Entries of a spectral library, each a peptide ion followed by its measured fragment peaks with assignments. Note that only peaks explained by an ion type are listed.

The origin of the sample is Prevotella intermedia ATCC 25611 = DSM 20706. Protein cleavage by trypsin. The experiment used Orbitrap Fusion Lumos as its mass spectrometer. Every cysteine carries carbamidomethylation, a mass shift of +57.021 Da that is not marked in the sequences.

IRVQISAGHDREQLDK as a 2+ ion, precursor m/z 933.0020
129.102:3.3 (y1-H2O)
147.113:2.6 (y1)
228.135:2.6 (int. VQ)
253.166:15.5 (b2-NH3)
262.140:2.9 (y2)
270.193:5.8 (b2)
352.233:2.7 (b3-NH3)
480.293:4.2 (b4-NH3)
617.339:8.9 (b11 2+)
673.354:4.9 (b12-NH3 2+)
681.865:6.1 (b12 2+)
737.378:5.2 (b13-NH3 2+)
745.897:5.2 (b13 2+)
768.468:5.1 (b7)
771.398:2.9 (y6-NH3)
788.430:24.5 (y6)
798.406:4.1 (y14 2+)
802.437:5.2 (b14 2+)
850.942:3.2 (b15-H2O 2+)
851.450:12.4 (b15-NH3 2+)
859.949:100.0 (b15 2+)
923.996:31.2 (precursor-H2O 2+)
924.492:41.2 (precursor-NH3 2+)
962.553:3.7 (b9)
1077.578:23.5 (b10)
1237.601:2.6 (y11-H2O)
1238.583:2.9 (y11-NH3)
1255.598:8.3 (y11)
1351.652:2.5 (y12-NH3)
1368.674:3.5 (y12)
1595.799:5.5 (y14)
Assignment confidence: confident, 99%

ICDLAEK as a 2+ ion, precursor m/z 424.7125
84.080:10.7 (imm. K-NH3)
86.096:100.0 (imm. L/I)
129.102:16.2 (y1-H2O)
130.086:9.1 (y1-NH3)
133.043:5.1 (imm. C(cam))
147.113:15.7 (y1)
229.118:5.5 (int. DL)
258.145:9.3 (y2-H2O)
276.065:12.6 (int. CD)
276.155:12.4 (y2)
300.156:6.2 (int. DLA)
347.193:17.5 (y3)
389.149:23.3 (b3)
429.200:6.3 (int. DLAE)
460.185:5.3 (int. CDLA)
460.277:11.1 (y4)
575.305:18.8 (y5)
735.335:44.2 (y6)
Assignment confidence: confident, 99%

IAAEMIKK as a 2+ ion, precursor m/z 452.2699
84.080:12.4 (imm. K-NH3)
86.096:100.0 (imm. L/I)
104.052:2.1 (imm. M)
129.102:39.7 (y1-H2O)
130.086:6.0 (y1-NH3)
143.081:3.3 (int. AA)
147.112:12.6 (y1)
157.133:42.3 (a2)
173.092:2.7 (int. AE-CO)
185.128:29.7 (b2)
201.086:4.3 (int. AE)
242.186:6.9 (int. IK)
257.197:3.5 (y2-H2O)
272.124:8.7 (int. AAE)
275.207:19.6 (y2)
332.128:15.5 (int. AEM)
360.211:3.6 (y6 2+)
388.292:7.9 (y3)
395.729:3.7 (y7 2+)
403.164:11.0 (int. AAEM)
445.211:5.5 (int. AEMI)
488.253:3.5 (a5)
516.248:6.0 (b5)
519.332:10.9 (y4)
648.376:7.2 (y5)
719.412:41.3 (y6)
772.444:4.1 (y7-H2O)
790.449:44.4 (y7)
Assignment confidence: confident, 99%

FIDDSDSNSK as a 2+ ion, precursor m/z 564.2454
84.080:4.3 (imm. K-NH3)
86.096:24.2 (imm. L/I)
120.080:73.6 (imm. F)
129.102:25.7 (y1-H2O)
130.086:4.0 (y1-NH3)
147.112:10.4 (y1)
203.066:2.5 (int. DS)
231.061:3.2 (int. DD)
233.164:100.0 (a2)
234.144:7.0 (y2)
261.159:12.8 (b2)
318.092:2.1 (int. DDS)
331.161:3.3 (y3-NH3)
348.187:9.1 (y3)
376.185:2.1 (b3)
418.190:2.4 (y4-NH3)
433.119:2.7 (int. DDSD)
435.219:15.0 (y4)
550.247:6.0 (y5)
637.277:18.5 (y6)
752.303:14.6 (y7)
849.319:7.9 (y8-H2O)
867.330:84.7 (y8)
980.414:12.0 (y9)
Assignment confidence: confident, 99%